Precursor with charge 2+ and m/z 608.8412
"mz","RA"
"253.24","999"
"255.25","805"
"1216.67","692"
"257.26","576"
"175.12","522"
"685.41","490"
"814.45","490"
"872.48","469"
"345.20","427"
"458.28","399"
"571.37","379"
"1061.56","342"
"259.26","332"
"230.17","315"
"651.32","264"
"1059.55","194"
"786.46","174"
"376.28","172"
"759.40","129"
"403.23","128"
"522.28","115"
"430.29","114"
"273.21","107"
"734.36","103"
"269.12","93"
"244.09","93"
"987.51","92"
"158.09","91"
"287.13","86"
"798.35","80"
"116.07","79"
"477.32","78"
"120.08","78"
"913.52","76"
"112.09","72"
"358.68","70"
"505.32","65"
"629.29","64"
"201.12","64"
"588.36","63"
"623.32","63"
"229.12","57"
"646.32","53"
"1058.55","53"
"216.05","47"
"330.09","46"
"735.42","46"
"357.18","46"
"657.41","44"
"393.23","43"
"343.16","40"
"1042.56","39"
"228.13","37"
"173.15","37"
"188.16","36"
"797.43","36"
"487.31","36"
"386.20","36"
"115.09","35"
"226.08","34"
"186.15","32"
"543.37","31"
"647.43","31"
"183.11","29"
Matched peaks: 1216.67 [parent], 175.12 [y1], 685.41 [b4], 814.45 [b5], 872.48 [y7], 345.20 [b1], 458.28 [b2], 571.37 [b3], 230.17 [tag ion], 786.46 [a5], 759.40 [y6], 403.23 [y3], 430.29 [a2], 158.09 [y1-NH3], 287.13 [y2-NH3], 913.52 [b6], 112.09 [imm. R-NH3], 629.29 [y5-NH3], 646.32 [y5], 357.18 [internal LNE], 657.41 [a4], 343.16 [internal NEV], 1042.56 [b7], 797.43 [b5-NH3], 386.20 [y3-NH3], 543.37 [a3]
Rank 1: [TMT6plex]-DLLNEVER (prob. 0.99)
Mass error: +1.3 ppm; Explained intensity: 50%; Neutral mass: 1215.668 Da

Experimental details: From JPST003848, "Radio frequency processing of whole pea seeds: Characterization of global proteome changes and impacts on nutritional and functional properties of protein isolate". The sample was sourced from Lathyrus oleraceus subsp. oleraceus. Experimental condition: material: seed protein isolate. Digestion was done with trypsin. Instrument = Q Exactive.